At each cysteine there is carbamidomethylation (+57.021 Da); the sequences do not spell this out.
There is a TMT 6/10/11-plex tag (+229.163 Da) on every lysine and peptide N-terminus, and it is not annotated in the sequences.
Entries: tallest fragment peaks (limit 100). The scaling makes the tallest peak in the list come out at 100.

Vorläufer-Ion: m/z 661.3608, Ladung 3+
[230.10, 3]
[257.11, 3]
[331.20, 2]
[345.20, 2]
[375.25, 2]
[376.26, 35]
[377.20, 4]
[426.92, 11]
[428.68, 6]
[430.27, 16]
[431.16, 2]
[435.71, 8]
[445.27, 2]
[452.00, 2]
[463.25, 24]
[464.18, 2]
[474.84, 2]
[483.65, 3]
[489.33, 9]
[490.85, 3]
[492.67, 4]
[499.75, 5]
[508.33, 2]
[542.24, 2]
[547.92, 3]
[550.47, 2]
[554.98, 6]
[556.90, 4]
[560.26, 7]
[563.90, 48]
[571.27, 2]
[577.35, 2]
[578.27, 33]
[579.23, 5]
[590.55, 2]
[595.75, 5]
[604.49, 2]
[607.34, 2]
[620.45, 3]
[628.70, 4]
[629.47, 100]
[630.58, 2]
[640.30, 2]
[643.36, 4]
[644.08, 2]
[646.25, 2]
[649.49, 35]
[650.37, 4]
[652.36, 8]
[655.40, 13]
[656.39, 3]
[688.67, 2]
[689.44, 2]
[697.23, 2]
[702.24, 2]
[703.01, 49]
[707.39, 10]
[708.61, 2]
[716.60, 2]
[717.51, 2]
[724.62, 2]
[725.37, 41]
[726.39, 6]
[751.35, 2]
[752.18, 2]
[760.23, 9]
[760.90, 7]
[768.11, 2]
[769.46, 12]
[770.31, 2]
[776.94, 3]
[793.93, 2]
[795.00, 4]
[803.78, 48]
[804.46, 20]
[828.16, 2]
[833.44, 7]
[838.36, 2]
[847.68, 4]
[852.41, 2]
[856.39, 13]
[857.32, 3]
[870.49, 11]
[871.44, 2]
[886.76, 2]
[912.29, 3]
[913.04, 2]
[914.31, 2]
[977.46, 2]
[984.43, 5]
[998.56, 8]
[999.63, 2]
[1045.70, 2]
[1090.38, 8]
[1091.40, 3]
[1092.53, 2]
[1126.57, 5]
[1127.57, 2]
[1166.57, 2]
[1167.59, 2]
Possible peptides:
1) TVPELTQQMFDSK (confident)
Formula: C82[13C]8H146N18[15N]2O27S
Monoisotopic mass: 1981.0596 Da
Precursor mass error: +0.5 ppm
Explained intensity: 69%
Cleavages seen: 9 of 12
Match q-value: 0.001
Precursor neutral mass: 1981.061 Da
Termini: one end was not made by the enzyme
Order taken from the database: T1-V2, P3-L5
Fragment annotation:
  629.47 b9(2+)
  703.01 b10(2+)
  803.78 b12(2+)
  563.90 b8(2+)
  725.37 y4
  376.26 y1
  578.27 y3
  463.25 y2
  430.27 b2
  856.39 y5
  769.46 b5
  870.49 b6
  426.92 b6-H2O(2+)
  707.39 y4-H2O
  760.23 b11(2+)
  998.56 b7
  435.71 b6(2+)
  560.26 y3-H2O
  726.39 y4 M+1
  428.68 y5(2+)
  579.23 y3 M+1
  1126.57 b8
  499.75 b7(2+)
  984.43 y6
  556.90 y7(2+)
  377.20 y1 M+1
  857.32 y5 M+1
  776.94 y11(2+)
  838.36 y5-H2O
  1127.57 b8 M+1
  464.18 y2 M+1
  607.34 y8(2+)
  770.31 b5 M+1
  431.16 b2 M+1
  999.63 b7 M+1
  871.44 b6 M+1

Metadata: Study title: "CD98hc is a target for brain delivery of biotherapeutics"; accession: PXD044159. The sample material stems from Homo sapiens. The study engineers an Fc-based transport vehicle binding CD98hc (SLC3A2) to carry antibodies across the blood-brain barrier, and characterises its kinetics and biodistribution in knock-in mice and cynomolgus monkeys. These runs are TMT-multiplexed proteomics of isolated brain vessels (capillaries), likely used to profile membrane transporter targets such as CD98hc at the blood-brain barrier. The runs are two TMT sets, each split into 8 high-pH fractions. Enzyme: trypsin. Instrument used: Orbitrap Fusion. Fragmentation used: CID. Expect fragment mass errors of up to 0.5 m/z.